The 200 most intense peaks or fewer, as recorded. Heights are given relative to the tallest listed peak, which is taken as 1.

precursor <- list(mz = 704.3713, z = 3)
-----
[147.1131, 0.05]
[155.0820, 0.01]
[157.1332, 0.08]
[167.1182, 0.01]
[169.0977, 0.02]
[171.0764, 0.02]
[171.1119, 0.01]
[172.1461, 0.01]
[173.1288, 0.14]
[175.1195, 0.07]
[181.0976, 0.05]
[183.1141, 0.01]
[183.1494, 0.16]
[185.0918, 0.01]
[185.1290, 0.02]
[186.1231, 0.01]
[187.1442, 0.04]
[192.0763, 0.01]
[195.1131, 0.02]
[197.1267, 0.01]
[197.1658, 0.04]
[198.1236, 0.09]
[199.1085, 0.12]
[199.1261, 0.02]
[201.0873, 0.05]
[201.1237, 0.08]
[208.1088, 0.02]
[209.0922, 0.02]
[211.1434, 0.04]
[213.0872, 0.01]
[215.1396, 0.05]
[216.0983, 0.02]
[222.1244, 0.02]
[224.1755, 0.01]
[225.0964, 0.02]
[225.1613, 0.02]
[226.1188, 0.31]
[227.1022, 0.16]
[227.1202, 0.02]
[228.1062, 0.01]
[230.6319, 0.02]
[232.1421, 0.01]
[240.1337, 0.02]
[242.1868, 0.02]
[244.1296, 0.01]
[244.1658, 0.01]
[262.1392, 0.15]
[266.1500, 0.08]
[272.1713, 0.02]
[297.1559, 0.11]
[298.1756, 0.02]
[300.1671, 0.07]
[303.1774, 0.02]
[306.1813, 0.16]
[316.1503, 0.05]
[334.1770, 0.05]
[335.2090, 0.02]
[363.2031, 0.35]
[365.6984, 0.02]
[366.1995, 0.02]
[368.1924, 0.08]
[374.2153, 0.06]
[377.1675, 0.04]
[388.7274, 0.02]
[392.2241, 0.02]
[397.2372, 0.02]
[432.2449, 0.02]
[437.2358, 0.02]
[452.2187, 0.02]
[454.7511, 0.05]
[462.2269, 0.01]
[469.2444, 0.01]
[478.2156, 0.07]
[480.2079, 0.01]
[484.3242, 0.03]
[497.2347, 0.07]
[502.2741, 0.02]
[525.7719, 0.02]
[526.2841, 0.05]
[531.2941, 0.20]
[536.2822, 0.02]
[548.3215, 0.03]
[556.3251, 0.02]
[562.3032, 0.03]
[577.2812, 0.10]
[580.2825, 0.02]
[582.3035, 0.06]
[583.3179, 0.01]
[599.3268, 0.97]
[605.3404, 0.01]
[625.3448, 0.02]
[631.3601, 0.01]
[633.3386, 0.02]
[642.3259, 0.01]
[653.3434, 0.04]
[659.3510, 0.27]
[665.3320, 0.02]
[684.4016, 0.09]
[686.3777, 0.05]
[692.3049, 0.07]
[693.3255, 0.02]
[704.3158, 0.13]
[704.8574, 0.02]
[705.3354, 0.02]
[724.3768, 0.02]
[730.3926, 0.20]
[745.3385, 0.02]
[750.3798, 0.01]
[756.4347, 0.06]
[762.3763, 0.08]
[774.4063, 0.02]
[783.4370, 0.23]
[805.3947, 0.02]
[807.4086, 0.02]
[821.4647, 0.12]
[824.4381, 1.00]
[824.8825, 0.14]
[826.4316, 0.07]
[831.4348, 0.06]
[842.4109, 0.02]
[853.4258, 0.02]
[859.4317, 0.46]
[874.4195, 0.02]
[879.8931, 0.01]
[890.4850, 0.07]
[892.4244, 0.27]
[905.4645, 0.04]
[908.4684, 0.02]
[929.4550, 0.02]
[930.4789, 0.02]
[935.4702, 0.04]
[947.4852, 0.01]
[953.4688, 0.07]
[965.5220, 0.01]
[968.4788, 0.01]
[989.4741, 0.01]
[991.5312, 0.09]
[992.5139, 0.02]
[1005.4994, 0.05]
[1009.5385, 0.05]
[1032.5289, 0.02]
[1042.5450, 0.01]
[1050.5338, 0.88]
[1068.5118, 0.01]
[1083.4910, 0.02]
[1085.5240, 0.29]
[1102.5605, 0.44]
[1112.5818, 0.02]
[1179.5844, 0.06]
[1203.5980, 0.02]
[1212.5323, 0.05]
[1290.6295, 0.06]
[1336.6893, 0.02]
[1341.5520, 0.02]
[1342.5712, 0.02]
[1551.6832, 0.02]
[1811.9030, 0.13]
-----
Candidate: KLSQGVAHSTPISLDVTDDK
P(correct): 99%
Monoisotopic mass: 2110.0906 Da
Precursor mass error: +0.7 ppm
Intensity explained: 20%
Bond coverage: 14 of 19
Taxon: Verticillium dahliae
Measured neutral mass: 2110.092 Da
Residues the ladder does not order: K1-L2, S3-A7
Ions assigned:
  147.11 y(1)
  224.18 b(2)-H2O
  225.16 b(2)-NH3
  242.19 b(2)
  244.13 y(2)-H2O
  262.14 y(2)
  298.18 b(6)-H2O++
  316.15 int SLD
  377.17 y(3)
  454.75 b(9)++
  478.22 y(4)
  526.28 int PISLD
  577.28 y(5)
  684.40 b(7)
  692.30 y(6)
  805.39 y(7)
  821.46 b(8)
  874.42 y(8)-H2O
  890.49 b(9)-H2O
  892.42 y(8)
  935.47 y(18)++
  991.53 b(10)-H2O
  992.51 b(10)-NH3
  1005.50 y(9)
  1009.54 b(10)
  1085.52 y(10)-NH3
  1102.56 y(10)
  1203.60 y(11)
  1290.63 y(12)

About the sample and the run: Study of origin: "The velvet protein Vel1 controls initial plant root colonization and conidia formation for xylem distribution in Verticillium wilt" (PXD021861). The sample analysed here came from Verticillium dahliae JR2. Recorded for this sample: strain: JR2; material: mycelium; medium: potato dextrose medium; time: 72 h growth; extract: GFP-Trap affinity pull-down. Proteins were subjected to digestion with trypsin. MS/MS acquired on Q Exactive HF. Fragment m/z values are singly charged equivalents where a charge could be assigned, and as recorded otherwise.